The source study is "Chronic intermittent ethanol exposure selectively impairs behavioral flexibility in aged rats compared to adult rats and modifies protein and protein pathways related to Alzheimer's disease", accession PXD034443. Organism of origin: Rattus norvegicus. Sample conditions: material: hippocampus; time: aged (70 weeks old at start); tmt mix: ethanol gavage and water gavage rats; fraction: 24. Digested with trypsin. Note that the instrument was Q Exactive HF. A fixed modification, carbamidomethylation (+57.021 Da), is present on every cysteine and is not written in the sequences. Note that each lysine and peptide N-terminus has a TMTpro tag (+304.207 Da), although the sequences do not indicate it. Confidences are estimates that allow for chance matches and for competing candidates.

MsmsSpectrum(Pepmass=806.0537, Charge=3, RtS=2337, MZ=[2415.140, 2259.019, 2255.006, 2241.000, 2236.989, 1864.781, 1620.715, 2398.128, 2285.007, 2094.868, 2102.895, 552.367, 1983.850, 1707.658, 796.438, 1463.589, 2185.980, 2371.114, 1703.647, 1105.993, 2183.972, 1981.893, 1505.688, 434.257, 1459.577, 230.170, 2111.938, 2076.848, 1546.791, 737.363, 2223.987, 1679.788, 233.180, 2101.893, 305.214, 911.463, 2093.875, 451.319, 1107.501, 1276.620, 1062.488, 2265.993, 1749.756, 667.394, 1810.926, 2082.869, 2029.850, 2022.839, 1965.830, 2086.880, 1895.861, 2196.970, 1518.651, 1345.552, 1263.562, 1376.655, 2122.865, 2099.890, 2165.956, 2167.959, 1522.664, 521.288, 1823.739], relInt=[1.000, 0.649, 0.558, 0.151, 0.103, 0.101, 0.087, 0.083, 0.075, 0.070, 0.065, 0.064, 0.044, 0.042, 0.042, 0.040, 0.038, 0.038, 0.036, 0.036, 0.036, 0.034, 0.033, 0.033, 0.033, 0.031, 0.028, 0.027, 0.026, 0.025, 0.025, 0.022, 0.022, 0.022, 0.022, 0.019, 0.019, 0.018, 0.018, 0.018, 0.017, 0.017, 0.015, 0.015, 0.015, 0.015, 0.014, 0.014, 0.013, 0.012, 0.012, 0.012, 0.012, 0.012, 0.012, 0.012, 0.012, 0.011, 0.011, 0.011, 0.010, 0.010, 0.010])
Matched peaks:
  451.32 y1 +K
  552.37 y2 +T
  667.39 y3 +D
  796.44 y4 +E
  911.46 y5 +D
  1062.49 y6 +E(na)
  1276.62 y8 +TI
  1679.79 y12
  1895.86 y14 +SE
  434.26 b1 +E
  521.29 b2 +S
  737.36 b4 +SE
  1505.69 b11
  1620.72 b12 +D
  1749.76 b13 +E
  1864.78 b14 +D
  1965.83 b15 +T
  305.21 cleaved tag
Top hit: ESSESTNTTIEDEDTK with a sodium ion in place of a proton (+21.982 Da) (unlocalised) - 0.40
Neutral mass: 2415.139 Da